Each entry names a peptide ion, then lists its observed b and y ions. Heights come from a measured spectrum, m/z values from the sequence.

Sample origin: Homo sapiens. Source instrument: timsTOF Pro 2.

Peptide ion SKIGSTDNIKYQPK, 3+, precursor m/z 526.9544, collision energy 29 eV
216.134/478 <b2+>
244.166/387 <y2+>
329.218/165 <b3+>
445.758/413 <y7++>
503.272/204 <y8++>
535.287/408 <y4+>
553.796/213 <y9++>
597.312/456 <y10++>
604.320/113 <b11++>
625.822/999 <y11++>
663.382/295 <y5+>
682.364/560 <y12++>
776.466/287 <y6+>
803.389/187 <b8+>
890.509/174 <y7+>
916.473/213 <b9+>
1005.536/235 <y8+>
1193.616/87 <y10+>
1250.638/43 <y11+>

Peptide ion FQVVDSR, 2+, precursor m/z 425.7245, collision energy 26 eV
262.151/149 <y2+>
276.134/118 <b2+>
375.203/211 <b3+>
377.178/253 <y3+>
476.246/329 <y4+>
575.315/999 <y5+>
589.298/151 <b5+>
676.330/180 <b6+>
703.373/109 <y6+>

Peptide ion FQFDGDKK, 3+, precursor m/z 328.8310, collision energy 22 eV
275.208/999 <y2+>
276.134/446 <b2+>
390.235/553 <y3+>
419.209/317 <y7++>
423.203/365 <b3+>
447.256/634 <y4+>
562.283/827 <y5+>
709.352/161 <y6+>

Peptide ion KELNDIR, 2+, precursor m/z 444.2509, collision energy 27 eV
288.203/820 <y2+>
371.229/243 <b3+>
403.230/234 <y3+>
485.272/84 <b4+>
517.273/321 <y4+>
600.299/606 <b5+>
630.357/999 <y5+>
713.383/126 <b6+>
759.400/710 <y6+>